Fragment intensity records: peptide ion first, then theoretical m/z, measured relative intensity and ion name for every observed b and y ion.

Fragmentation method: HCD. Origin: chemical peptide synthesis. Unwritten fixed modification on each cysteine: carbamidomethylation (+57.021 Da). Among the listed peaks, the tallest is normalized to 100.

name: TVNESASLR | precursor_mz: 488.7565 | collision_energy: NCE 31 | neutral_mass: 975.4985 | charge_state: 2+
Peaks
175.119:5% = y1
201.123:19% = b2
288.203:2% = y2
315.166:3% = b3
375.235:4% = y3
446.272:8% = y4
533.304:28% = y5
662.347:16% = y6
776.390:100% = y7
875.458:2% = y8

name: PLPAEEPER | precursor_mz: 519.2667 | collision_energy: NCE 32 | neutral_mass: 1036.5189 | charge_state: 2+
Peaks
175.119:10% = y1
211.144:22% = b2
401.214:12% = y3
414.198:81% = y7^2+
470.740:3% = y8^2+
530.257:10% = y4
659.299:22% = y5
730.337:22% = y6
827.389:100% = y7
863.415:1% = b8
940.473:3% = y8

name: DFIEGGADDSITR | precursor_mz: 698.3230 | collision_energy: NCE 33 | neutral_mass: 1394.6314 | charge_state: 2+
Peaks
175.119:7% = y1
263.103:77% = b2
276.167:5% = y2
376.187:13% = b3
389.251:2% = y3
476.283:22% = y4
505.229:2% = b4
591.310:18% = y5
706.337:14% = y6
777.374:8% = y7
834.395:23% = y8
891.417:100% = y9
1020.459:86% = y10
1133.543:14% = y11

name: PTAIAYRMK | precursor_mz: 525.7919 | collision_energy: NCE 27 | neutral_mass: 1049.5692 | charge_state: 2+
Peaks
147.113:82% = y1
199.108:54% = b2
270.145:26% = b3
383.229:17% = b4
477.265:25% = y8^2+
597.318:20% = y4
668.355:96% = y5
781.439:23% = y6
852.476:100% = y7
953.524:57% = y8

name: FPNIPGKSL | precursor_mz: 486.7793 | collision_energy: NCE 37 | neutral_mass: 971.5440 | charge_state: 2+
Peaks
132.102:11% = y1
219.134:16% = y2
245.128:18% = b2
251.155:2% = y5^2+
347.229:12% = y3
359.171:24% = b3
404.250:10% = y4
413.245:5% = y8^2+
472.255:6% = b4
501.303:100% = y5
614.387:11% = y6
626.330:2% = b6
728.430:4% = y7
825.483:1% = y8